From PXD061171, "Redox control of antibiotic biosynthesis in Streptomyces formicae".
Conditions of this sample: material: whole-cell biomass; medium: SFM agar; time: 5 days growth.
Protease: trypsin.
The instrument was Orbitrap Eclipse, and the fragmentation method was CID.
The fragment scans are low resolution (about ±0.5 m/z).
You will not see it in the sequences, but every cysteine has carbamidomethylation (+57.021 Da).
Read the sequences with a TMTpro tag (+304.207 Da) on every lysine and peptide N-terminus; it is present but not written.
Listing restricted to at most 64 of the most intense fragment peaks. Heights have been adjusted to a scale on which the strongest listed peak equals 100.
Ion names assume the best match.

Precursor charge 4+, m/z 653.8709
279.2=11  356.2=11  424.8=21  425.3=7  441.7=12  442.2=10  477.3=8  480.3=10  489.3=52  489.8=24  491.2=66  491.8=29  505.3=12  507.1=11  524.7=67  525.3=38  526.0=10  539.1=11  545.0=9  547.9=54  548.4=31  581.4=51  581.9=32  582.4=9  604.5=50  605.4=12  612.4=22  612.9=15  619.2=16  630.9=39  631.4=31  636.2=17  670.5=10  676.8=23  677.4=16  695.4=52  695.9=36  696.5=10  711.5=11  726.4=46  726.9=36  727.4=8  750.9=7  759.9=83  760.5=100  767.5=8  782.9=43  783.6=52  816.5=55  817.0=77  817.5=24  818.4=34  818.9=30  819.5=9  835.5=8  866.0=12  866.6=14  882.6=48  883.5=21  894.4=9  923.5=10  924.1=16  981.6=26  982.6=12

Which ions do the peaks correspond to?
* 711.5 = y6
* 424.8 = y7^2
* 581.4 = y10^2
* 630.9 = y11^2
* 695.4 = y12^2
* 759.9 = y13^2
* 507.1 = y13^3
* 816.5 = y14^2
* 866.0 = y15^2
* 923.5 = y16^2
* 670.5 = y17^3
* 505.3 = b2
* 604.5 = b3
* 767.5 = b4
* 882.6 = b5
* 981.6 = b6
* 726.4 = b10^2
* 782.9 = b11^2
* 818.4 = b12^2
* 750.9 = y13-H2O^2
* 477.3 = a2
* 605.4 = b3 M+1
* 883.5 = b5 M+1
* 982.6 = b6 M+1

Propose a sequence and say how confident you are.
TVVYDVLEEVIAEHPVLLNR
Probability correct: 99%